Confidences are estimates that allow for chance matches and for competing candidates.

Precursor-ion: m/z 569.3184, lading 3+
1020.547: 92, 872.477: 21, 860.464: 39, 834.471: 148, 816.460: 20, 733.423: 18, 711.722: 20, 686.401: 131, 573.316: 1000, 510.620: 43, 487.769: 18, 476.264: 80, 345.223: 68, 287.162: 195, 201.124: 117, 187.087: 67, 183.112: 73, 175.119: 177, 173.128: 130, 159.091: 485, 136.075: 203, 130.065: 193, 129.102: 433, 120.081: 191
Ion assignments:
* 573.316 = y5
* 159.091 = imm. W
* 136.075 = imm. Y
* 287.162 = y5^2
* 175.119 = y1
* 834.471 = b8
* 686.401 = y6
* 1020.547 = b9
* 476.264 = y4
* 345.223 = y3
* 872.477 = y7
* 816.460 = b8-H2O
* 733.423 = b7
Best hit: KLASGLYTWLPMGLR (0.99)
Modified residues: none; Theoretical neutral mass: 1704.9385 Da; Mass error: -3.0 ppm; Matched intensity: 67%; From protein: Proline--tRNA ligase (proS, Q88NK2); Protein positions: 34-48; Species: Pseudomonas putida; Order not shown by the fragments: K1-Y7, G13-L14

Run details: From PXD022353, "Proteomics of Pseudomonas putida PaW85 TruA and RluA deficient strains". Source species: Pseudomonas putida KT2440. Sample details: strain: PaW85 (KT2440 isogenic); material: whole cells; genotype: rluA deletion; medium: M9 glucose + casamino acids; time: mid-log phase. Protease for the digest: trypsin. Instrument of acquisition: LTQ Orbitrap XL.